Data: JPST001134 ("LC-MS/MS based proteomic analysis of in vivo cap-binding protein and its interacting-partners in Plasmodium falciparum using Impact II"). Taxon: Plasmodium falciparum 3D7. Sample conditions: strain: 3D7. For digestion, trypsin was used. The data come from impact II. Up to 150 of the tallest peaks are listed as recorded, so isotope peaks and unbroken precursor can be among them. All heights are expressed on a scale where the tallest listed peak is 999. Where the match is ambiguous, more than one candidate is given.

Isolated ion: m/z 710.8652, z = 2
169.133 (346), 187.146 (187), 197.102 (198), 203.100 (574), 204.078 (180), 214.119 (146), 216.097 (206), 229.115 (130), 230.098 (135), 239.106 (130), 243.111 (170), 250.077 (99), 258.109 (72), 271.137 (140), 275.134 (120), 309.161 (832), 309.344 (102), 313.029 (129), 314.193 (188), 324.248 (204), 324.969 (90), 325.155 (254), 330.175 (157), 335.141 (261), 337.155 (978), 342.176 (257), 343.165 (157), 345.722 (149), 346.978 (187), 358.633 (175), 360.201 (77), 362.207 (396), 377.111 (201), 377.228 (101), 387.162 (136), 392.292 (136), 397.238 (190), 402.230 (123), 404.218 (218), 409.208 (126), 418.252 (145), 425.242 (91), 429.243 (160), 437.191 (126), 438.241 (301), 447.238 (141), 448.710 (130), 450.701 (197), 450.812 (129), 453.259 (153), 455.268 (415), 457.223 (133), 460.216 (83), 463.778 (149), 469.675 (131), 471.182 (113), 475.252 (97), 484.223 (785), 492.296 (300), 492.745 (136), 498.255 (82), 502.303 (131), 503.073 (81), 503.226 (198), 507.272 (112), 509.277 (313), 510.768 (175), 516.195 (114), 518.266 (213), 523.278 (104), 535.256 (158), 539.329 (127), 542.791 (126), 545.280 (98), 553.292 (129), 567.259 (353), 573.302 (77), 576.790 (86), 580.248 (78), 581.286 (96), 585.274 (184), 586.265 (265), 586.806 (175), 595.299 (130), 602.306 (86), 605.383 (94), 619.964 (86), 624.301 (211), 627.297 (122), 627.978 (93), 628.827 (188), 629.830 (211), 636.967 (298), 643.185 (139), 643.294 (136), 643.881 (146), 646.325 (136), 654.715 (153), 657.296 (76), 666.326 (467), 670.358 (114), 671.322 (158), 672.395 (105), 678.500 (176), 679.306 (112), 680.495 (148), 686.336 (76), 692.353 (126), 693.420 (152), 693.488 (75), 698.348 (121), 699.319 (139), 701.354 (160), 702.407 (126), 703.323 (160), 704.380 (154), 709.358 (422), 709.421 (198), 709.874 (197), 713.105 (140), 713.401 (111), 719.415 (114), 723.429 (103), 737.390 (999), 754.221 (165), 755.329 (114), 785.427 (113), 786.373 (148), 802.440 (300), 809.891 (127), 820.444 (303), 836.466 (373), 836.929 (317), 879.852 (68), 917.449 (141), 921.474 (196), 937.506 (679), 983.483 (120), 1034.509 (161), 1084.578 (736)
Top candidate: (+26)-YFFTVIDAPGHK 0.85
PTMs: an acetaldehyde adduct on the N-terminus
Monoisotopic mass: 1419.7187 Da
Mass error: -2.0 ppm
Matched intensity: 28%
Source protein: Elongation factor 1-alpha (PF3D7_1357000, Q8I0P6)
Position in protein: 85-96
Organism: Plasmodium falciparum
Labelled peaks:
mz,ion
737.390,y7
337.155,b2
309.161,a2
484.223,b3
1084.578,y10
937.506,y9
666.326,b5-H2O
836.466,y8
567.259,b4-H2O
509.277,y5
438.241,y4
624.301,y6
585.274,b4
542.791,y10++
983.483,b8
360.201,y7-H2O++